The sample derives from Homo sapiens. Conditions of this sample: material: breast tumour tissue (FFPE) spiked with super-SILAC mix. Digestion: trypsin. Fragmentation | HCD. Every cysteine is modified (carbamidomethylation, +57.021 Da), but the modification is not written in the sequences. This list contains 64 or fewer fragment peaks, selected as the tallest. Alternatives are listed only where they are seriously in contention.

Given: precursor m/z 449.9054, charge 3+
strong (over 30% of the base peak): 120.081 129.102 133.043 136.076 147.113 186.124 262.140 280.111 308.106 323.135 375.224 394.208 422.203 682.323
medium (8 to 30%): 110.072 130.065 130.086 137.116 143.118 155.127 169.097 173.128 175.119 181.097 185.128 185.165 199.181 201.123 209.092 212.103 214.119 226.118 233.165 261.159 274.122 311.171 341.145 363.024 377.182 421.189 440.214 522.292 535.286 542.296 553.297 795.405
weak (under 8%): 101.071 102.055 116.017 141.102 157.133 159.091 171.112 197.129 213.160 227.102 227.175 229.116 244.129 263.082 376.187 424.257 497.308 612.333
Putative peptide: EPNVLICFIDK
Certainty: 0.99
PTMs: only the fixed ones; Molecular formula: C61H98N14O18S; Calculated mass: 1346.6904 Da; Error: +2.9 ppm; Explained intensity: 73%; From protein: HLA class II histocompatibility antigen, DR alpha chain (HLA-DRA, P01903); Precursor neutral mass: 1346.694 Da; Order not shown by the fragments: E1-P2
Peak labels: y1 at 147.113 | y2 at 262.140 | y3 at 375.224 | y4 at 522.292 | y5 at 682.323 | y6 at 795.405 | b2 at 227.102 | b3 at 341.145 | b4 at 440.214 | b5 at 553.297 | y1-H2O at 129.102 | y1-NH3 at 130.086 | y2-H2O at 244.129 | b2-H2O at 209.092 | b3-H2O at 323.135 | b4-H2O at 422.203 | b5-H2O at 535.286 | a1 at 102.055 | internal VL-CO at 185.165 | internal NV-CO at 186.124 | internal LI-CO at 199.181 | internal ID-CO at 201.123 | internal PN at 212.103 | internal VL at 213.160 | internal NV at 214.119 | internal LI at 227.175 | internal ID at 229.116 | internal FI-CO at 233.165 | internal FI at 261.159 | internal IC at 274.122 | internal CF-CO at 280.111 | internal CF at 308.106 | internal PNV at 311.171 | internal FID at 376.187 | internal ICF at 421.189 | internal PNVL at 424.257 | Imm-F at 120.081 | Imm-C(cam) at 133.043